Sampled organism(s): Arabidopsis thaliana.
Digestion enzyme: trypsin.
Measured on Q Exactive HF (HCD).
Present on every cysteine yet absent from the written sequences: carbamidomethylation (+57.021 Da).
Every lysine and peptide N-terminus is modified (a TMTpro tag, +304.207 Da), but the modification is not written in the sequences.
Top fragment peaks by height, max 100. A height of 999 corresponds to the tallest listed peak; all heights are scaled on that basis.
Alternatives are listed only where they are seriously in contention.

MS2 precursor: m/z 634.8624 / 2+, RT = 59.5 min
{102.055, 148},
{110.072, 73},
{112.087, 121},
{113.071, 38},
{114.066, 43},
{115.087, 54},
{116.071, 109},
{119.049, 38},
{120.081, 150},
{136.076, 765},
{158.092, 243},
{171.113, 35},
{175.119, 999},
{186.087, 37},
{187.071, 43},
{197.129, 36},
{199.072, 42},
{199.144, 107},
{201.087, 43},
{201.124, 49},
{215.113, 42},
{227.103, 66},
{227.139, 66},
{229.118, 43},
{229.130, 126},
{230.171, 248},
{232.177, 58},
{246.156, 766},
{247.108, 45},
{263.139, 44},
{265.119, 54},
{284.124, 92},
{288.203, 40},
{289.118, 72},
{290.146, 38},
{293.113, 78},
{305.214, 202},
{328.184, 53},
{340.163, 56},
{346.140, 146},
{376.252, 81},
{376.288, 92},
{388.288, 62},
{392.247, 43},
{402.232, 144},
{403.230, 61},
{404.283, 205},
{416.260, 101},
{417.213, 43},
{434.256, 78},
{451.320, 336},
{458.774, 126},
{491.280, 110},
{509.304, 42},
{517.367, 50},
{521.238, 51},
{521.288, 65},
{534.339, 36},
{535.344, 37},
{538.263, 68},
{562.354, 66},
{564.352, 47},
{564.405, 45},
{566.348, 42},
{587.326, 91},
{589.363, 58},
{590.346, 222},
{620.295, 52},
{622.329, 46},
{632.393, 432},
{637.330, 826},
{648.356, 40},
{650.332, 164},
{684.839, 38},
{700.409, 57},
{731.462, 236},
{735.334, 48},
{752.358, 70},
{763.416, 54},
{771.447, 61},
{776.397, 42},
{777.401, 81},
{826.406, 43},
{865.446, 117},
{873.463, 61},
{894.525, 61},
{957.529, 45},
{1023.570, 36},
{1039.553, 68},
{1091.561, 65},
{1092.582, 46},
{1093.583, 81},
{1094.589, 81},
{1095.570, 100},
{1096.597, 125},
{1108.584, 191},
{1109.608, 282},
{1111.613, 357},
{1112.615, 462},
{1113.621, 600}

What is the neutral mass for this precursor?
Evaluating 2 × (m/z − 1.00728) gives 1267.710 Da.

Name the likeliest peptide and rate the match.
VLDVYEAR (high)

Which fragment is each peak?
175.119 y1+; 246.156 y2+; 538.263 y4+; 637.330 y5+; 752.358 y6+; 865.446 y7+; 404.283 b1+; 517.367 b2+; 632.393 b3+; 731.462 b4+; 894.525 b5+; 1023.570 b6+; 158.092 y1-NH3+; 229.130 y2-NH3+; 521.238 y4-NH3+; 735.334 y6-NH3+; 376.288 a1+; 201.087 int. EA; 201.124 int. LD-CO; 229.118 int. LD; 263.139 int. VY; 265.119 int. YE-CO; 293.113 int. YE; 328.184 int. LDV; 102.055 E immonium; 112.087 R-NH3 immonium; 136.076 Y immonium; 305.214 cleaved tag

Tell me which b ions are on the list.
b1, b2, b3, b4, b5 and b6.

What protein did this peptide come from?
Glutathione S-transferase F2 (GSTF2, P46422), residues 147 to 154 (shared; other genes: 13).

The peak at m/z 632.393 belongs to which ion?
It is b3+ at m/z 632.393: the first 3 residues (VLD), charge 1+.